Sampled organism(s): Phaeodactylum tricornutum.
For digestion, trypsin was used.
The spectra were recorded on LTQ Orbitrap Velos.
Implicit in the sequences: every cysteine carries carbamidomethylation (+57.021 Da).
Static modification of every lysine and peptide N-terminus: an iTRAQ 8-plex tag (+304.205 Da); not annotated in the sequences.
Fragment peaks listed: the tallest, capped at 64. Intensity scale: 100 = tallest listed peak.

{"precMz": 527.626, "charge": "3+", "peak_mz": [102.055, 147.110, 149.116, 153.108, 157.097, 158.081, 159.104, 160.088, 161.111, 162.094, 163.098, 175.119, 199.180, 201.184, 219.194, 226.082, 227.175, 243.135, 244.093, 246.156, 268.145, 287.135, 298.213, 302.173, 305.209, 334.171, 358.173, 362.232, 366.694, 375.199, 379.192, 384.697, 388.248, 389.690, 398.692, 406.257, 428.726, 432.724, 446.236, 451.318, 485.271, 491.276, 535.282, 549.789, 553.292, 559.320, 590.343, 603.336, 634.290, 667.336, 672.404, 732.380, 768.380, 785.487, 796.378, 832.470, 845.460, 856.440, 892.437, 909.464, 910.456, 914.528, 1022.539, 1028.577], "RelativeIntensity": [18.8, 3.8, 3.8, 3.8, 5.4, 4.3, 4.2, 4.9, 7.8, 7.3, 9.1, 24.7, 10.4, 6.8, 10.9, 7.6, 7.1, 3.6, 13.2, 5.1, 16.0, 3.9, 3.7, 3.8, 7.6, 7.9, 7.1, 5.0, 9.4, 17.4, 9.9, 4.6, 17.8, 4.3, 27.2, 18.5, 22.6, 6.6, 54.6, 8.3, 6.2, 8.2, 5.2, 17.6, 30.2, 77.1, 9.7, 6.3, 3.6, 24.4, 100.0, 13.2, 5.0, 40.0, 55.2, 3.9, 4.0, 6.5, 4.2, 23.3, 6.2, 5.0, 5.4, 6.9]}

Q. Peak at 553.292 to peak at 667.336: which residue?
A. A residue mass of 114.043, that of asparagine (N), matches the observed gap of 114.044.

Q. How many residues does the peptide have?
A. Number of residues: 11.

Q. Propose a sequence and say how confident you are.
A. TM(ox)NEIILAAER
Confidence: confident

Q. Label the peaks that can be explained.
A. 102.055 = immonium E | 175.119 = y1+ | 199.180 = II-CO internal | 226.082 = NE-H2O internal | 227.175 = II internal | 243.135 = EI internal | 244.093 = NE internal | 287.135 = y2-NH3+ | 298.213 = ILA internal | 358.173 = y3-NH3+ | 375.199 = y3+ | 406.257 = b1+ | 446.236 = y4+ | 535.282 = b2-H2O+ | 553.292 = b2+ | 559.320 = y5+ | 603.336 = b3-CH4SO+ | 667.336 = b3+ | 672.404 = y6+ | 732.380 = b4-CH4SO+ | 768.380 = a4+ | 785.487 = y7+ | 796.378 = b4+ | 845.460 = b5-CH4SO+ | 892.437 = b5-NH3+ | 909.464 = b5+ | 914.528 = y8+ | 1022.539 = b6+ | 1028.577 = y9+

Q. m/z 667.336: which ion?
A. The peak at m/z 667.336 is the ion b3+, which here means the first 3 residues (TMN), charge 1+.

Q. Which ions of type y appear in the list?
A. y1, y3, y4, y5, y6, y7, y8 and y9.

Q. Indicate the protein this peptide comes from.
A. Pyruvate kinase (PTTT1_LOCUS31943, A0A8J9S9Q3), residues 54 to 64.

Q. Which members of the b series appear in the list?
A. b1, b2, b3, b4, b5 and b6.